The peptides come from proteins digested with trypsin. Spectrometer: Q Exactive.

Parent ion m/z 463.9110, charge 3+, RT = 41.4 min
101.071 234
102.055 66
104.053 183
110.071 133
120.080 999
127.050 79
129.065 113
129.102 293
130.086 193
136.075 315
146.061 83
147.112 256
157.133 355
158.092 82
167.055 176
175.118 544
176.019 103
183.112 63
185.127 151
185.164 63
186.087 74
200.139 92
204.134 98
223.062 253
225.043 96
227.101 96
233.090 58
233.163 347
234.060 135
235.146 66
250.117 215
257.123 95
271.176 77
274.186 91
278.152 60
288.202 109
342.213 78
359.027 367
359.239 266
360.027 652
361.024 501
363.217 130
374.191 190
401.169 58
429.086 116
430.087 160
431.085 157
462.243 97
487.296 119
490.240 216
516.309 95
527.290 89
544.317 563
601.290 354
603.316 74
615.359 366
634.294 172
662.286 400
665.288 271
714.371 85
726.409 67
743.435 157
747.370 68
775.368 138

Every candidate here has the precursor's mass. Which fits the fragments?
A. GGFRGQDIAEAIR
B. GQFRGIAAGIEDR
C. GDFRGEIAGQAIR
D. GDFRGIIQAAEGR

(C)
Matched fragment ions of the b and y series: 3 for A, 2 for B, 8 for C and 1 for D.

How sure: near certain
Peak assignments: 120.080 [immonium F], 544.317 [y5], 175.118 [y1], 662.286 [b6], 615.359 [y6], 359.239 [y3], 101.071 [immonium Q], 490.240 [int(FRGE)], 634.294 [a6], 775.368 [b7], 487.296 [y4], 288.202 [y2], 257.123 [int(AGQ)], 527.290 [y5-NH3], 158.092 [y1-NH3], 342.213 [y3-NH3], 271.176 [y2-NH3], 747.370 [a7], 102.055 [immonium E]